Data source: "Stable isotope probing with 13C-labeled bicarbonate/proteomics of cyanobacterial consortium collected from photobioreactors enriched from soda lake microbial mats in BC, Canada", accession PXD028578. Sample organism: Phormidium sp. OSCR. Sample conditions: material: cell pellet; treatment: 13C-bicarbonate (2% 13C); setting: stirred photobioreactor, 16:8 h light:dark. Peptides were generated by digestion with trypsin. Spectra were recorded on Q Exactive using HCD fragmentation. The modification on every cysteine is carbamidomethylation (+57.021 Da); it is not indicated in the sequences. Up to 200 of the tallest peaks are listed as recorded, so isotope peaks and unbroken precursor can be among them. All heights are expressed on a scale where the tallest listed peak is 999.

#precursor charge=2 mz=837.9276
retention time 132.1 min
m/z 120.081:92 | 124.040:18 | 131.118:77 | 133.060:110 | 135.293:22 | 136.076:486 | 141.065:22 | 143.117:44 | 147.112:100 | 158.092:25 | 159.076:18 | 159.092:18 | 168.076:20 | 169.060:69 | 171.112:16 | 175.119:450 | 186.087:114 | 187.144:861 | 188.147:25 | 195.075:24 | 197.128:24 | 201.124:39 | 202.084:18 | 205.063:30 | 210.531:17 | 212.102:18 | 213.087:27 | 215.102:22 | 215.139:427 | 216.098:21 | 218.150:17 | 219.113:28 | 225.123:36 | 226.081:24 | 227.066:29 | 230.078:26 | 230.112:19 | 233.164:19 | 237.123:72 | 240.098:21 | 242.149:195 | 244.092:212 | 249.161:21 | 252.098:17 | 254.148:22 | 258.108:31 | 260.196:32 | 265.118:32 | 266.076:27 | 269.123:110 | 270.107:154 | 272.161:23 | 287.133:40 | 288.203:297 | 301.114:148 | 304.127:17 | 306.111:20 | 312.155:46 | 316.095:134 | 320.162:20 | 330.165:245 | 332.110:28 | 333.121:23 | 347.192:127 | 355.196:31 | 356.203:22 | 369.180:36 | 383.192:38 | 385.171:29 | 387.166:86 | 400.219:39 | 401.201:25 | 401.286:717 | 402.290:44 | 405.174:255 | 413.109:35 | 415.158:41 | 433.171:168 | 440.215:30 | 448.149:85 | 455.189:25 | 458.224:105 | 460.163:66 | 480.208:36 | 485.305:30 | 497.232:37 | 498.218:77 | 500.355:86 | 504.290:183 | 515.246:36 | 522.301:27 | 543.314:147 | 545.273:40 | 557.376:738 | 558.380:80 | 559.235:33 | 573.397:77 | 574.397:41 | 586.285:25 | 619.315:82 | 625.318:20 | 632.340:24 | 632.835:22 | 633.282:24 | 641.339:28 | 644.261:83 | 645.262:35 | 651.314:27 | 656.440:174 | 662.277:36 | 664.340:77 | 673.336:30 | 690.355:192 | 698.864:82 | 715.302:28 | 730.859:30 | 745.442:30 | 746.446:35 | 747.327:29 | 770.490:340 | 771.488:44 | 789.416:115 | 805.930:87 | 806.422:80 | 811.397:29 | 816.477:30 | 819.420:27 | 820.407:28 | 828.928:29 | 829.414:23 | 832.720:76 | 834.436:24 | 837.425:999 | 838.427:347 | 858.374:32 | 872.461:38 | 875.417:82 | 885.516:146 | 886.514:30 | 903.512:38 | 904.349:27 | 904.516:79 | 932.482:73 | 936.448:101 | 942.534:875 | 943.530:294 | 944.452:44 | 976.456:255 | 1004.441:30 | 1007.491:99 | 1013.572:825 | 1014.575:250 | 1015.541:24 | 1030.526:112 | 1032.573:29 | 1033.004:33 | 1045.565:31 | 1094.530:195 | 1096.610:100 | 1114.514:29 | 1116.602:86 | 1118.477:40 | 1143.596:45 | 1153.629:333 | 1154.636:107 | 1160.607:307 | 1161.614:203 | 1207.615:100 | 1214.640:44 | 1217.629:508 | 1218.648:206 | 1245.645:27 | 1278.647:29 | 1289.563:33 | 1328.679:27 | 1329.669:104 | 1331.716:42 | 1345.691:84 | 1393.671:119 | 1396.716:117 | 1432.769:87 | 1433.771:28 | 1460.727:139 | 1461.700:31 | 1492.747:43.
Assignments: 175.119 -> y1 +R, 288.203 -> y2 +L, 401.286 -> y3 +L, 500.355 -> y4 +V, 557.376 -> y5 +G, 656.440 -> y6 +V, 770.490 -> y7 +N, 885.516 -> y8 +D, 942.534 -> y9 +G, 1013.572 -> y10 +A, 1160.607 -> y11 +M[Oxidation], 1217.629 -> y12 +G, 1345.691 -> y13 +Q, 1460.727 -> y14 +D, 730.859 -> y14^2+, 215.139 -> b2 +TL, 330.165 -> b3 +D, 458.224 -> b4 +Q, 515.246 -> b5 +G, 662.277 -> b6 +M[Oxidation], 1118.477 -> b11, 158.092 -> y1-NH3, 1096.610 -> y11-CH4SO, 1153.629 -> y12-CH4SO, 664.340 -> y13-H2O^2+, 1396.716 -> y14-CH4SO, 698.864 -> y14-CH4SO^2+, 197.128 -> b2-H2O, 312.155 -> b3-H2O, 440.215 -> b4-H2O, 497.232 -> b5-H2O, 498.218 -> b5-NH3, 715.302 -> b7-H2O, 187.144 -> a2, 805.930 -> precursor-CH4SO^2+, 828.928 -> precursor-H2O^2+, 829.414 -> precursor-NH3^2+, 186.087 -> int(QG), 202.084 -> int(DN-CO), 205.063 -> int(GM[Oxidation]), 216.098 -> int(DQ-CO), 230.078 -> int(DN), 244.092 -> int(DQ), 301.114 -> int(DQG), 333.121 -> int(QGM[Oxidation]), 448.149 -> int(DQGM[Oxidation]), 188.147 -> a2 isotope, 402.290 -> y3 isotope, 558.380 -> y5 isotope, 771.488 -> y7 isotope, 886.514 -> y8 isotope, 943.530 -> y9 isotope, 1014.575 -> y10 isotope, 1154.636 -> y12-CH4SO isotope, 1161.614 -> y11 isotope
ID: TLDQGM[Oxidation]AGDNVGVLLR (confident, 99%)
Calculated mass: 1673.8407 Da
Explained intensity: 54%
Cleavages seen: 14 of 15
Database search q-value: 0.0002
Order taken from the database: T1-L2